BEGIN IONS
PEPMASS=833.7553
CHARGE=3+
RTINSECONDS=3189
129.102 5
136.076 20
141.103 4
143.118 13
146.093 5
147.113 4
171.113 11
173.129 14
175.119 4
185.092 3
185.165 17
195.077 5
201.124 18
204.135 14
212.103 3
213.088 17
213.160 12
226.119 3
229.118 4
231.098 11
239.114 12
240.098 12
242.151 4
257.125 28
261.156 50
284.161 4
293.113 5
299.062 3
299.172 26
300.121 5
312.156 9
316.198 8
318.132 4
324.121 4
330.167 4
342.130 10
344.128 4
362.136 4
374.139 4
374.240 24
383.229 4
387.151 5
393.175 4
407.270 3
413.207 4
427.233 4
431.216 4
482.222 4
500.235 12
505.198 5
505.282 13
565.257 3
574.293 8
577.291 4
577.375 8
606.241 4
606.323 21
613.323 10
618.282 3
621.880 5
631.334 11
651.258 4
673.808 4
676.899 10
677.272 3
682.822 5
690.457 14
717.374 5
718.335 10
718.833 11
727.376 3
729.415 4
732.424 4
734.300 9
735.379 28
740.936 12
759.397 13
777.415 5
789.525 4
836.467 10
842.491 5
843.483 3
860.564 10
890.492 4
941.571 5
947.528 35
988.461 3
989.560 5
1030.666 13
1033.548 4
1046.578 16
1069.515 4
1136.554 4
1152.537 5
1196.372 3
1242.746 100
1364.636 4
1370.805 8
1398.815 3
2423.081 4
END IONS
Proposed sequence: ISTESIQTYEETAVIVETMIGK(cam), 30% or ISTESIQTYEETAVIVETM(cam)IGK, 10%
Observed mass: 2498.244 Da
Interpreted peaks, assuming the first:
136.08 → imm. Y
173.13 → a2
201.12 → b2
204.14 → y1
261.16 → y2
284.16 → b3-H2O
300.12 → internal STE-H2O
312.16 → internal ESI-H2O
318.13 → internal STE
330.17 → internal ESI
374.24 → y3
393.18 → internal QTY
413.21 → b4-H2O
431.22 → b4
500.24 → b5-H2O
505.28 → y4
606.32 → y5
613.32 → b6-H2O
631.33 → b6
717.37 → y6-H2O
718.34 → y6-NH3
735.38 → y6
759.40 → b7
947.53 → y8
1046.58 → y9
1152.54 → b10
1364.64 → b12-H2O

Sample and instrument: The sample under study is from Homo sapiens. Sample conditions: material: lens fiber cells; extract: urea-insoluble fraction. Digestion enzyme: trypsin. How were the spectra acquired? On Q Exactive, using HCD.